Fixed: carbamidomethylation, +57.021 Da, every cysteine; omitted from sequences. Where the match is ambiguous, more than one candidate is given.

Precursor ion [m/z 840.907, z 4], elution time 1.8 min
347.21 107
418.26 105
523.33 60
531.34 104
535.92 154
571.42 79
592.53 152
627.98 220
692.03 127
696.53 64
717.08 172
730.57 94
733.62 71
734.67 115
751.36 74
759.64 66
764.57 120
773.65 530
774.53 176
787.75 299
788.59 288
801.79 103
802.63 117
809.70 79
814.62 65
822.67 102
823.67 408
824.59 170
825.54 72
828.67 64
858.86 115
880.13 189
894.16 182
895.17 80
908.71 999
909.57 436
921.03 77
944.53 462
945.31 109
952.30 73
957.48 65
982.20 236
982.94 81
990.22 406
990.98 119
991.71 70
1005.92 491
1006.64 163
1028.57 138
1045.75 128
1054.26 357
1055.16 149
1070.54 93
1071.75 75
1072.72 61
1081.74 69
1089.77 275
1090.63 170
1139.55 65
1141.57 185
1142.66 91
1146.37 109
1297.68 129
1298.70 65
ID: AEDRDAVEALLAQYGLADCVHYLGQALAGDR (confidence 0.99)
Modifications: only the fixed ones
Calculated monoisotopic mass: 3359.6205 Da
Intensity explained: 55%
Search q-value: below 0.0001
Neutral mass: 3359.599 Da
Residues the ladder does not order: A1-A9, D18-A26, G29-R31
Fragment ions:
* 347.21 = y_3
* 418.26 = y_4
* 531.34 = y_5
* 535.92 = b_10(2+)
* 592.53 = b_11(2+)
* 627.98 = b_12(2+)
* 692.03 = b_13(2+)
* 730.57 = y_7 or y_13(2+)
* 764.57 = y_21(3+) or b_14-H2O(2+)
* 773.65 = b_14(2+)
* 801.79 = b_15(2+)
* 814.62 = y_15-H2O(2+)
* 823.67 = y_15(2+)
* 858.86 = b_16(2+) or b_23(3+)
* 880.13 = y_16(2+)
* 894.16 = b_17(2+)
* 908.71 = y_17(2+)
* 944.53 = b_26(3+)
* 957.48 = b_9
* 990.22 = y_18(2+)
* 1005.92 = b_28(3+)
* 1054.26 = y_19(2+)
* 1070.54 = b_10
* 1089.77 = y_20(2+)
* 1146.37 = y_21(2+)

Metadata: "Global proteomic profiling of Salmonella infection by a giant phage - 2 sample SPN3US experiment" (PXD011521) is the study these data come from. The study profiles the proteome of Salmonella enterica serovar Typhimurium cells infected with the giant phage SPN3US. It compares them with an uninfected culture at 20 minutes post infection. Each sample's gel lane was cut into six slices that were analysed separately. Proteins were digested with trypsin. Measurements were performed with LTQ Orbitrap Velos as the instrument. Fragment tolerance: 0.5 m/z.